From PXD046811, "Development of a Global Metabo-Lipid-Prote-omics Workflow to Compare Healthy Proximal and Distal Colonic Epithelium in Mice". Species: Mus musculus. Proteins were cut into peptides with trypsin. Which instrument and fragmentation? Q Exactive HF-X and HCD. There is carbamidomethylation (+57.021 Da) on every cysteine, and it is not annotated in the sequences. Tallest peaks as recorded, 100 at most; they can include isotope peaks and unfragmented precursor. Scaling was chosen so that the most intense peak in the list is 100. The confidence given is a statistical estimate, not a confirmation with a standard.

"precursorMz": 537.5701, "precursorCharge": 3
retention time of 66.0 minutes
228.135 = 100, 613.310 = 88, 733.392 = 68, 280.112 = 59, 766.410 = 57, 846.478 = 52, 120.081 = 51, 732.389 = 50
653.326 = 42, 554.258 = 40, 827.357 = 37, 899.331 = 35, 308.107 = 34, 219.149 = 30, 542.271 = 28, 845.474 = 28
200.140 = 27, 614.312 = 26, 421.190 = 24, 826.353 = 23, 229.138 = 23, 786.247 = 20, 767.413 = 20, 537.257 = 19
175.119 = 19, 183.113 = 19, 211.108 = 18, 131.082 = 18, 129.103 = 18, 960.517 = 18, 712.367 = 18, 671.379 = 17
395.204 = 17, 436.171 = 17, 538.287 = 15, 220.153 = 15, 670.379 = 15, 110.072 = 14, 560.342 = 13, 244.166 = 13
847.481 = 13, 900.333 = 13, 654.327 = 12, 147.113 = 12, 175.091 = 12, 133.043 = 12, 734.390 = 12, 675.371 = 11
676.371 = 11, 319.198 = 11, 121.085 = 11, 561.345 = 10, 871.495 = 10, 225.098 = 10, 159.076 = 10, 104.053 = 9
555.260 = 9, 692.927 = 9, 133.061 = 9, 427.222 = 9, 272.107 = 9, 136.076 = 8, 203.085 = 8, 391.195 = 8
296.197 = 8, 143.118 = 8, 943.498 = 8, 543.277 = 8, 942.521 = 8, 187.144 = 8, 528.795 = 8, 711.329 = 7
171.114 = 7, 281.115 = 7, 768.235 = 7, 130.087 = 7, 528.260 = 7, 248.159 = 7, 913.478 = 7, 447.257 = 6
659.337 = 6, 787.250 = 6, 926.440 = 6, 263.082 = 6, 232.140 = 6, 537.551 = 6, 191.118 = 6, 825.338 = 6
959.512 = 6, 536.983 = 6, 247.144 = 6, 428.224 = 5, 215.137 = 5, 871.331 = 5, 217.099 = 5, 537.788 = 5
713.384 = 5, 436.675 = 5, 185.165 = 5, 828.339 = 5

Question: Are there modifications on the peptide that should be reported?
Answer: No, there is none to report.

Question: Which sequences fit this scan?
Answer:
1. DCGDHSNLVAFYGR - fairly confident

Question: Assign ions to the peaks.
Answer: {"613.310": "y5", "120.081": "F immonium", "899.331": "b8", "542.271": "y4", "614.312": "y5 M+1", "786.247": "b7", "175.119": "y1", "395.204": "y3", "110.072": "H immonium", "900.333": "b8 M+1", "133.043": "C(cam) immonium", "121.085": "F immonium M+1", "136.076": "Y immonium", "543.277": "y4 M+1", "768.235": "b7-H2O", "787.250": "b7 M+1", "232.140": "y2", "871.331": "a8"}
Probably co-isolated: LNIGDLQATK/2 at m/z 536.81, with y1 147.113, b2 228.135, y2 248.159, y3 319.198, y4 447.257, y5 560.342, y6 675.371, y7 732.389, y8 845.474, y9 959.512